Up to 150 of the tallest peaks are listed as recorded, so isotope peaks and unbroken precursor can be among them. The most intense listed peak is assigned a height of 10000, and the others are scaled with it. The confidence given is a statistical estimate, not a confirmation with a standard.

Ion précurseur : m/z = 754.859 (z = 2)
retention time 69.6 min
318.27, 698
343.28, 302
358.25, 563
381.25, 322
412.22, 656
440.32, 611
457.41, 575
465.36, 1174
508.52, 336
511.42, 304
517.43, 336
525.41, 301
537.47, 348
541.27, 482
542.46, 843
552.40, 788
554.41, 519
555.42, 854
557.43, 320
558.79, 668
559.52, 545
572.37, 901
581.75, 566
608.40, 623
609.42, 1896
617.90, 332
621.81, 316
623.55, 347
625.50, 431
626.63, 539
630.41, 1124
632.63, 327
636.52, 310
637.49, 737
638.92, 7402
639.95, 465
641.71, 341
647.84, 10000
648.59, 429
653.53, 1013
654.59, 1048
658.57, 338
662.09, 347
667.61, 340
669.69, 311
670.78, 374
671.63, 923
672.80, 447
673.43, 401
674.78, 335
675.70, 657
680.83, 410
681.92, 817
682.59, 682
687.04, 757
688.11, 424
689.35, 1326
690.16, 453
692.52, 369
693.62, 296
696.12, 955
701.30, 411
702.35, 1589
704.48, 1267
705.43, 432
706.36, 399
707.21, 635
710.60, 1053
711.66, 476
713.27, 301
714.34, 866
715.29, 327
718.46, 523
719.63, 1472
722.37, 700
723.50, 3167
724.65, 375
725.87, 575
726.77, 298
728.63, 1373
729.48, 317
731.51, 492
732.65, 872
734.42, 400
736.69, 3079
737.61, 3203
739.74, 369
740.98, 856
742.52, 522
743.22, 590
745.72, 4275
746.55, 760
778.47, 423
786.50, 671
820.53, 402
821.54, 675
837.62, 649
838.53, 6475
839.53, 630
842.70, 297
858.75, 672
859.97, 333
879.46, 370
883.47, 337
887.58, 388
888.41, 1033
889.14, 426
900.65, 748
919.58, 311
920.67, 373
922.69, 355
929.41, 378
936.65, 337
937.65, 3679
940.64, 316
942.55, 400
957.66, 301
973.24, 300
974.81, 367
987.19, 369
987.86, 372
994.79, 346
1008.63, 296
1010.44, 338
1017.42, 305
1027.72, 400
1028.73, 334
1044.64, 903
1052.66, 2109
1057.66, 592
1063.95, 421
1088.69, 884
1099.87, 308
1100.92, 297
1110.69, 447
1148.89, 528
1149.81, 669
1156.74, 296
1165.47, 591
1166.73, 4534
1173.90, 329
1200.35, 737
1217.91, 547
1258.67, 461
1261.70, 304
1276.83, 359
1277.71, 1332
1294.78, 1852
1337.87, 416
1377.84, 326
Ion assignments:
318.27 y2
465.36 y3
552.40 y4
609.42 y5
723.50 y6
838.53 y7
937.65 y8
1052.66 y9
1166.73 y10
1294.78 y11
647.84 y11²⁺
704.48 y12²⁺
343.28 b3
457.41 b4
572.37 b5
671.63 b6
786.50 b7
900.65 b8
957.66 b9
1044.64 b10
820.53 y7-H2O
821.54 y7-NH3
919.58 y8-H2O
1277.71 y11-NH3
638.92 y11-H2O²⁺
440.32 b4-NH3
554.41 b5-H2O
555.42 b5-NH3
653.53 b6-H2O
745.72 precursor-H2O²⁺
672.80 b6 iso1
724.65 y6 iso1
839.53 y7 iso1
Suggested sequence: TLQNDVDNGSFYK[+8.0142], very strong
PTMs: a heavy SILAC label on K13 | Molecular formula: C59[13C]6H97N15[15N]2O24 | Monoisotopic mass: 1507.7034 Da | From protein: Penicillin binding protein 2 (pbpB, A0A0H3KCS5) | Taxon: Staphylococcus aureus | Stretches of unproven order: Y12-K13

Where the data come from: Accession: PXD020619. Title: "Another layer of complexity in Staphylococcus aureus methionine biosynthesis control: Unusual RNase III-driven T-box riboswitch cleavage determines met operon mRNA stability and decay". The origin of the sample is Staphylococcus aureus subsp. aureus str. Newman. Enzyme used for proteolysis: trypsin. Fragmentation by CID. Low-resolution MS/MS; allow 0.5 m/z on fragment masses.